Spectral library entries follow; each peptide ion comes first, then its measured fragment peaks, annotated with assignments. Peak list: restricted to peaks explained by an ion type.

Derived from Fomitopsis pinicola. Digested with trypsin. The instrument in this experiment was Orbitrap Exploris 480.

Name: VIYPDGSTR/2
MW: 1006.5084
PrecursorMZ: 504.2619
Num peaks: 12
136.076 69 immonium Y
175.119 22 y1
185.165 100 a2
213.159 53 b2
276.168 17 y2
307.646 7 y6-H2O++
316.653 50 y6++
398.185 10 y7++
420.220 52 y4
535.251 21 y5
632.301 87 y6
795.364 59 y7
Reliability: 99%